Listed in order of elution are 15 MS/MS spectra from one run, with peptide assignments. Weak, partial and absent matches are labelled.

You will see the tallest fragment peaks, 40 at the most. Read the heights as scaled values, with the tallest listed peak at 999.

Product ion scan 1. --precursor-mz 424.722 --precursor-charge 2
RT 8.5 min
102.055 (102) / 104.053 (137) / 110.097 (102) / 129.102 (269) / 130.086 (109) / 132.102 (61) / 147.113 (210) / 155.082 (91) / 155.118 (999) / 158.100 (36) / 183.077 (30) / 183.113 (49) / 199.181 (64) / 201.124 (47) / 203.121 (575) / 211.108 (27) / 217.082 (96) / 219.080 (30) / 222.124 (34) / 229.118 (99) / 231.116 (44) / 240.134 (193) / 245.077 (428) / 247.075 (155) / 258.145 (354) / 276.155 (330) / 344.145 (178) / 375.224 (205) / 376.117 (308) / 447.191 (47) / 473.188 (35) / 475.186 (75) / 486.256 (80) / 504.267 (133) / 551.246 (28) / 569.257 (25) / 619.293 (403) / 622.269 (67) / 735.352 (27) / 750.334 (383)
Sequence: EKIDSEK (60%)
Observed mass: 847.429 Da
Explained peaks: a1 at 102.055, y1-H2O at 129.102, y1-NH3 at 130.086, y1 at 147.113, b2-H2O at 240.134, b2 at 258.145, y2 at 276.155, b4 at 486.256
Probably mixed in: VMDEVEK, 2+, precursor 425.20. Ions: b2 at 231.116, y3 at 375.224, b4 at 475.186, y4 at 504.267, y5 at 619.293, y6 at 750.334

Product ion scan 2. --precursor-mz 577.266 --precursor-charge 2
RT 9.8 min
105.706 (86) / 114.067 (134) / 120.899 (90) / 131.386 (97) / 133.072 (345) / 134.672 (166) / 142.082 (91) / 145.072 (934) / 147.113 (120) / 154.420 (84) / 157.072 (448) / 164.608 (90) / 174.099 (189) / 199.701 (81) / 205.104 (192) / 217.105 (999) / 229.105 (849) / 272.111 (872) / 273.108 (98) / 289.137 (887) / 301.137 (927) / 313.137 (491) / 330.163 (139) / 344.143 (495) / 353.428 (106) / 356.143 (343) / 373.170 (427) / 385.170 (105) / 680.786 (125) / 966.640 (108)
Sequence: unassigned
Observed mass: 1152.517 Da

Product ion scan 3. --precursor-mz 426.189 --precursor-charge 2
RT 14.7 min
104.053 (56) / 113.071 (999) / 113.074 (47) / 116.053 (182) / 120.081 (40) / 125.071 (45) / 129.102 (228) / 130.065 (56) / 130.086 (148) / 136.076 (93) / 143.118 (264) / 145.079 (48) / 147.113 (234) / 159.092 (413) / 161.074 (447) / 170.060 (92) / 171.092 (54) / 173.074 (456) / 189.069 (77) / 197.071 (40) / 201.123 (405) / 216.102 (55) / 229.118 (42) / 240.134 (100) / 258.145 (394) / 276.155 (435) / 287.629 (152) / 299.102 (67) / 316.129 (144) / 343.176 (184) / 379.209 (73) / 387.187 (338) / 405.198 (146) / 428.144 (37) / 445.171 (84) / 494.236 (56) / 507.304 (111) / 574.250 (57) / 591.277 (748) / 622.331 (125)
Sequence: no peptide assigned
Observed mass: 850.363 Da

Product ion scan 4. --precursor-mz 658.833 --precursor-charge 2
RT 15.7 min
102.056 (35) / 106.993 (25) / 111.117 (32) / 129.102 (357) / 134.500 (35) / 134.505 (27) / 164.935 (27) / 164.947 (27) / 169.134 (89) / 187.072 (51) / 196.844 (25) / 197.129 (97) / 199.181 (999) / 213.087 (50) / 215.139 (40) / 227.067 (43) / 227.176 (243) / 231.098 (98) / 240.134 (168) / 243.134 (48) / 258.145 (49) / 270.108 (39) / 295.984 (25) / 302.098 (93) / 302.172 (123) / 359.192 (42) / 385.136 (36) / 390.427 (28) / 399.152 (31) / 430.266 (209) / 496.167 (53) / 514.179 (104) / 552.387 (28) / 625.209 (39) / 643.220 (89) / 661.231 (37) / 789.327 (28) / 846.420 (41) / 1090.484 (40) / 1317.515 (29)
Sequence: unknown
Observed mass: 1315.651 Da

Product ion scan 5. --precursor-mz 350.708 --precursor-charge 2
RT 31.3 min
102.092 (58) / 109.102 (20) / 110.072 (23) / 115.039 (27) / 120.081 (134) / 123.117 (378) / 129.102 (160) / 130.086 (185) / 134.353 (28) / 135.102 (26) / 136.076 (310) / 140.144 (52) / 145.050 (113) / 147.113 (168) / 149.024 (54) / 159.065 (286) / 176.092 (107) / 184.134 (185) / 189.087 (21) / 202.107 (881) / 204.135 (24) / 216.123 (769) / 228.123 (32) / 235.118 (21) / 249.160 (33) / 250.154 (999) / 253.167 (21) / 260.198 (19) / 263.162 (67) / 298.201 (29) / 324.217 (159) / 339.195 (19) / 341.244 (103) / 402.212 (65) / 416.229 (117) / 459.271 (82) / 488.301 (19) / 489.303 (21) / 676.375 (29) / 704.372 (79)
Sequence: no peptide assigned
Observed mass: 699.401 Da

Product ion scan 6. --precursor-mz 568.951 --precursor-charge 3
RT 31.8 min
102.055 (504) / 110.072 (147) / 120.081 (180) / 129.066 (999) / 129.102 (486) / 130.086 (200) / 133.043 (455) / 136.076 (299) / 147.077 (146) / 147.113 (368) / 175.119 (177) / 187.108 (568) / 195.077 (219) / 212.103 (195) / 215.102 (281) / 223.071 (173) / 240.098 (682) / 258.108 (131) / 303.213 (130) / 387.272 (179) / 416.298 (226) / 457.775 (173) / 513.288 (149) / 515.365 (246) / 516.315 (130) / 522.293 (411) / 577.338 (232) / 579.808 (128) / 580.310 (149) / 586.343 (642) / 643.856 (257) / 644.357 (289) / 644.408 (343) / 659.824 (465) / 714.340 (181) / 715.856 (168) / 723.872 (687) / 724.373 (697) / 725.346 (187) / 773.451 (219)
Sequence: unidentified
Observed mass: 1703.831 Da

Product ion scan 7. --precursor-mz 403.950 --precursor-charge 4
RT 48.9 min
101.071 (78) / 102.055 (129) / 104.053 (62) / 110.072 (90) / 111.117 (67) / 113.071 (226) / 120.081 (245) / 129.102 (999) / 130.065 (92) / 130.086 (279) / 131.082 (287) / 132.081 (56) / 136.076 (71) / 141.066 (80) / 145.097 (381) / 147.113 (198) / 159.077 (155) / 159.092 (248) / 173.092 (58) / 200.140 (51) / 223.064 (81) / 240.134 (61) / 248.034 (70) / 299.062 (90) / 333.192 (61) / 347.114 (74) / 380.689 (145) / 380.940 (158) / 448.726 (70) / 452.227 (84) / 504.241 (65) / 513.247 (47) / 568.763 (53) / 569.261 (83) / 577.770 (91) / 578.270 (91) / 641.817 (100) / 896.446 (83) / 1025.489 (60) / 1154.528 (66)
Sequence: unknown
Observed mass: 1611.771 Da

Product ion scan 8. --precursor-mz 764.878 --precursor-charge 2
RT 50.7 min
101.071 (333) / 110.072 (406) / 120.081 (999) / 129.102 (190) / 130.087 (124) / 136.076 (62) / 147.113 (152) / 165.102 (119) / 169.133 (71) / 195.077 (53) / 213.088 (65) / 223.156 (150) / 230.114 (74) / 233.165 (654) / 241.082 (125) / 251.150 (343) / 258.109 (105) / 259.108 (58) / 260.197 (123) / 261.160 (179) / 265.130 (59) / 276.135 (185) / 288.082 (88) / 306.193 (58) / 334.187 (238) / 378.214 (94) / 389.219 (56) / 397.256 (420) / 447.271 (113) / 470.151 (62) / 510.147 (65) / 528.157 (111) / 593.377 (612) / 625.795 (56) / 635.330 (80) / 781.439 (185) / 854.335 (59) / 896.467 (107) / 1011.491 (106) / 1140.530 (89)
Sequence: unknown
Observed mass: 1527.741 Da

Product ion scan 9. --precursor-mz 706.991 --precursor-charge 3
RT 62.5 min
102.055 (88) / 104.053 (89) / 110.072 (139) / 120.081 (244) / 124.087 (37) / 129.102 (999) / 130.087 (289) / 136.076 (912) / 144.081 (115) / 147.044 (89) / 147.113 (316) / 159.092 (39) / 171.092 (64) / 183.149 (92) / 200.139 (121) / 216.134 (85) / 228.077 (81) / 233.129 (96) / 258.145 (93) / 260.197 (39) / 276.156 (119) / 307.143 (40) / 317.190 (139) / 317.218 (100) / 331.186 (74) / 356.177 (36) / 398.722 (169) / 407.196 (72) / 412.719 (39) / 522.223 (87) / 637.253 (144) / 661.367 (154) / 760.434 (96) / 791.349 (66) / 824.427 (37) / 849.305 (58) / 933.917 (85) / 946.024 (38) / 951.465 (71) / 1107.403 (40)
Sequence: no confident match
Observed mass: 2117.951 Da

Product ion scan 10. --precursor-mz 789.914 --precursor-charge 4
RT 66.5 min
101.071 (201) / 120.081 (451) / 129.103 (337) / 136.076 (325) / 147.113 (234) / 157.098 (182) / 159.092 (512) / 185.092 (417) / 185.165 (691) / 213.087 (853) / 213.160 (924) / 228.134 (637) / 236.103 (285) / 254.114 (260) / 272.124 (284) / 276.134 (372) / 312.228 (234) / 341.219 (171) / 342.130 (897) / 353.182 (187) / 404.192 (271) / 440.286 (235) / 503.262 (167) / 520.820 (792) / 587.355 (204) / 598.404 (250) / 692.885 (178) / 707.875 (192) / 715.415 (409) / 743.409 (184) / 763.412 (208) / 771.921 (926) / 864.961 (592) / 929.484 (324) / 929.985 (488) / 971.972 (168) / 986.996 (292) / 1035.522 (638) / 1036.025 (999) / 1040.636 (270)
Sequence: unassigned
Observed mass: 3155.627 Da

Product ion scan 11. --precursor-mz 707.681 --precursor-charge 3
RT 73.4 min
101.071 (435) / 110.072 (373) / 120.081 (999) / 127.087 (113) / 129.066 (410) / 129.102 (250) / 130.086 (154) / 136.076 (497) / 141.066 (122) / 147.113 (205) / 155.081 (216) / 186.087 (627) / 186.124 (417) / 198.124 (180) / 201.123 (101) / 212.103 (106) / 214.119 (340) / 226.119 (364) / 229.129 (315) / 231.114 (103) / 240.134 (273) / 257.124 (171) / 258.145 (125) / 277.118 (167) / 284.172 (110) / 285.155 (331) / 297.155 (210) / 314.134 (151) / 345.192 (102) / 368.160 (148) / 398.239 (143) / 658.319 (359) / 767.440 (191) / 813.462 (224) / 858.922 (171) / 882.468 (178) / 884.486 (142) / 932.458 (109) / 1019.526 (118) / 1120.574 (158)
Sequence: no confident match
Observed mass: 2120.021 Da
A peptide near this m/z would explain some peaks: GAGAFGYFEVTHDITRYSK, 3+, precursor 707.01. Ions: b2 at 129.066, y1 at 147.113, b3 at 186.087, b4 at 257.124, y6 at 767.440, y7 at 882.468, y8 at 1019.526, y9 at 1120.574

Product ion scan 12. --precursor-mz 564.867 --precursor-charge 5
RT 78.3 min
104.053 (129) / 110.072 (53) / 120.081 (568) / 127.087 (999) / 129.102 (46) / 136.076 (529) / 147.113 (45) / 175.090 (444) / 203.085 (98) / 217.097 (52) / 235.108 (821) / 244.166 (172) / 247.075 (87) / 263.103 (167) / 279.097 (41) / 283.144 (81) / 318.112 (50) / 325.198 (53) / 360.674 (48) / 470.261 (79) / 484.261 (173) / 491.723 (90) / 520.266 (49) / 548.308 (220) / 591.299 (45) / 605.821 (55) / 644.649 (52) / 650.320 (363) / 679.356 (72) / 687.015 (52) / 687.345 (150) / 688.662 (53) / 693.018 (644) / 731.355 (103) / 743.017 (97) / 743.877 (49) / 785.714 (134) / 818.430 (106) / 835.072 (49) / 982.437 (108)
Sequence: not identified
Observed mass: 2819.299 Da

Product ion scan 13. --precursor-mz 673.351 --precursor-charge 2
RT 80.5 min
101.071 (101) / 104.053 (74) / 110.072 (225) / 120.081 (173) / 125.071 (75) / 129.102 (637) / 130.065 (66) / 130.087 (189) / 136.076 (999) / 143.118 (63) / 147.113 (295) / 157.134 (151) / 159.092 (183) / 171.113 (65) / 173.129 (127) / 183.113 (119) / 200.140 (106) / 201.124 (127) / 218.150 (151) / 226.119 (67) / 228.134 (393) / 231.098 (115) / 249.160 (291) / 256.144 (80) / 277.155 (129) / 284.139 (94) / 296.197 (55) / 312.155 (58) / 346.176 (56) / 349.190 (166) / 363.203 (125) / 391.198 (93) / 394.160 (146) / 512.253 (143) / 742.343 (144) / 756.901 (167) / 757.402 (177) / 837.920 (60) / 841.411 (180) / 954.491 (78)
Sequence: not identified
Observed mass: 1344.687 Da

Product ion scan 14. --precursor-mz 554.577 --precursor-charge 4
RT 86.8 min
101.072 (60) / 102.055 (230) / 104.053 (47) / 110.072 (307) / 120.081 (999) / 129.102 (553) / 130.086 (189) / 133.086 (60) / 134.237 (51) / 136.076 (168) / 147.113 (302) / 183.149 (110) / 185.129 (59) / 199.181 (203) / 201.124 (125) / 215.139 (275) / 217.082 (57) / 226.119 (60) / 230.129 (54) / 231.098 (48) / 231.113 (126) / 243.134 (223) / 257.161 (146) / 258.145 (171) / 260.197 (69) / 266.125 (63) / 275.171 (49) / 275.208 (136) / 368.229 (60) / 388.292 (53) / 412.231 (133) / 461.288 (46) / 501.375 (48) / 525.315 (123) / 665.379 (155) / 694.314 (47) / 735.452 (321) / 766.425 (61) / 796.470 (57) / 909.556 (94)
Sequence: IETDLPQIRSTLIPILHQK (90%)
Modified residues: none
Protein's organism: Mus musculus
Observed mass: 2214.279 Da
Explained peaks: Imm-Q at 101.072, Imm-E at 102.055, Imm-H at 110.072, y1-H2O at 129.102, y1-NH3 at 130.086, y1 at 147.113, a2 at 215.139, b2 at 243.134, y2-H2O at 257.161, y2-NH3 at 258.145, y2 at 275.171, y6++ at 368.229, y3 at 412.231, int. PILH at 461.288, y4 at 525.315, y6 at 735.452

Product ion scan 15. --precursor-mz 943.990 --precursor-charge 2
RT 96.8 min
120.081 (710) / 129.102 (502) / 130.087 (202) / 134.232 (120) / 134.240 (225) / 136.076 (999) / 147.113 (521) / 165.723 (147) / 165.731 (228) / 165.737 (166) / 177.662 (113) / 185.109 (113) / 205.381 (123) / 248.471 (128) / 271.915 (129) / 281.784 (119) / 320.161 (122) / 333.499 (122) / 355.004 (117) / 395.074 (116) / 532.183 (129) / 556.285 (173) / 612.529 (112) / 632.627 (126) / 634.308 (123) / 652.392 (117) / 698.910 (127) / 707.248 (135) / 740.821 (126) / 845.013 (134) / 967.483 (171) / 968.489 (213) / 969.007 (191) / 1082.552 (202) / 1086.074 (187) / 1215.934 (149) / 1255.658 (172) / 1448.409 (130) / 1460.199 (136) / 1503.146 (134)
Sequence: unassigned
Observed mass: 1885.965 Da

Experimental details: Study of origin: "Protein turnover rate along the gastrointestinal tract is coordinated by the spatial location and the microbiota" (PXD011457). The specimen is from Mus musculus. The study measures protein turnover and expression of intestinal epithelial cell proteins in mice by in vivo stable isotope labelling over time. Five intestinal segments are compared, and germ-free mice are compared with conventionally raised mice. Sample conditions: fraction: SAX fraction pH 3. Proteolytic enzyme: trypsin. Note that fragmentation was by HCD.